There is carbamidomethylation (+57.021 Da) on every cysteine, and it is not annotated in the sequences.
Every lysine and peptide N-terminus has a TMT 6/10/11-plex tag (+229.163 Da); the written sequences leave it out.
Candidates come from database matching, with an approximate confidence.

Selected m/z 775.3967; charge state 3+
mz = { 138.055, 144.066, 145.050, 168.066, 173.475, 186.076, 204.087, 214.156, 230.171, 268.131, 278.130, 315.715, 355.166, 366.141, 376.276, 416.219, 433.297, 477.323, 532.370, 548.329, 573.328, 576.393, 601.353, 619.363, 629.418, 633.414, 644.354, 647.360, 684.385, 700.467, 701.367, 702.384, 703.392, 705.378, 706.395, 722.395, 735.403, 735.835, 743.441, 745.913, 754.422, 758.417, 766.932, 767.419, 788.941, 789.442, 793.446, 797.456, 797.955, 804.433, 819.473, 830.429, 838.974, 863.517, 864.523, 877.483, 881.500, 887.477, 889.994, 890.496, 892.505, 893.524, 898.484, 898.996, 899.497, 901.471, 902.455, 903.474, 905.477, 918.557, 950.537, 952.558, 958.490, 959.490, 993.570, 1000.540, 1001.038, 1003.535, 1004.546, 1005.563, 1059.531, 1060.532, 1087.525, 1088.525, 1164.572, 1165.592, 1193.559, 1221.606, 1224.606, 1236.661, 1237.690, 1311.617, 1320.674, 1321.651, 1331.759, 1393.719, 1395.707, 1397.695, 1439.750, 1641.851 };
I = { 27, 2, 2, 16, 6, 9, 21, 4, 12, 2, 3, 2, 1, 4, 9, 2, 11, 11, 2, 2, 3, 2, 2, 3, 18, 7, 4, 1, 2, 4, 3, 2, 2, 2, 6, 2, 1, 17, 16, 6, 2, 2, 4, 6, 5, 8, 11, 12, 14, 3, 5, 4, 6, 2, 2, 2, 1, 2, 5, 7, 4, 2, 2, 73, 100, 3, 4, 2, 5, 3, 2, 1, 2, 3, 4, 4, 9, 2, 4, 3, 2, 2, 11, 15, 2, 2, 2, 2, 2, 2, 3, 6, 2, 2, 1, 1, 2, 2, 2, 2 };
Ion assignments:
- 376.276: y(1) +K
- 477.323: y(2) +T
- 576.393: y(3) +V
- 633.414: y(4) +G
- 793.446: y(5) +C
- 892.505: y(6) +V
- 993.570: y(7) +T
- 601.353: b(4)
- 684.385: b(5)-18
- 138.055: oxonium HexNAc fragment
- 144.066: oxonium HexNAc fragment
- 168.066: oxonium HexNAc-2H2O
- 186.076: oxonium HexNAc-H2O
- 204.087: oxonium HexNAc
- 366.141: oxonium HexHexNAc
- 797.456: Y0^2
- 898.996: Y1^2
- 1000.540: Y2^2
- 230.171: intact tag
- 797.955: Y0^2+i
- 899.497: Y1^2+i
- 1001.038: Y2^2+i
Best hit: GTN[Glycan:HexNAc2Hex2]VTVCGVTK (0.90)
Modified residues: an N-glycan of composition HexNAc2Hex2 on N3
Elemental formula: C90[13C]8H168N18[15N]2O41S
Theoretical neutral mass: 2323.1606 Da
Mass error: +3.3 ppm
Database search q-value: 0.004
Residues whose order the peaks leave open: G1-V4

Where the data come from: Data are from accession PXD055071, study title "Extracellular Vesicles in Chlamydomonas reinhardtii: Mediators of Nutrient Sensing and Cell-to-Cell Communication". The sample was obtained from Chlamydomonas reinhardtii. Recorded for this sample: material: extracellular vesicles from culture medium. Enzyme used for proteolysis: trypsin. Instrument and fragmentation method: Orbitrap Fusion, HCD.